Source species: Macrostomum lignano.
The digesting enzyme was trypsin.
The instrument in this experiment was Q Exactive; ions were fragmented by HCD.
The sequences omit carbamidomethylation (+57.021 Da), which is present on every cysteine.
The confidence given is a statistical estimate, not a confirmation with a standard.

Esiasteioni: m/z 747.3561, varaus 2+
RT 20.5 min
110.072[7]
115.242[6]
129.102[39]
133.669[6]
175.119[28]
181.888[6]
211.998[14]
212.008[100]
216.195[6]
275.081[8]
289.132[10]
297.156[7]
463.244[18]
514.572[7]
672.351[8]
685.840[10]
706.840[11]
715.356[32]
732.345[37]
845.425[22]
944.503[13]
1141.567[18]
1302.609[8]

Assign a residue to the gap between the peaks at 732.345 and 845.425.
Measured gap 113.080 versus residue mass 113.084: a match to leucine or isoleucine (L/I).

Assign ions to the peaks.
175.119,y1
463.244,y3
732.345,y6
845.425,y7
944.503,y8
289.132,b2
715.356,prec-64^2

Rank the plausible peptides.
KCNM[Oxidation]VLGPDCKR
Probability: 0.99
Competing matches: none found

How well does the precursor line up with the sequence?
The theoretical value, m/z 747.3547, yields a relative error of +1.9 ppm.

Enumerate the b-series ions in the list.
b2.

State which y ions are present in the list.
y1, y3, y6, y7 and y8.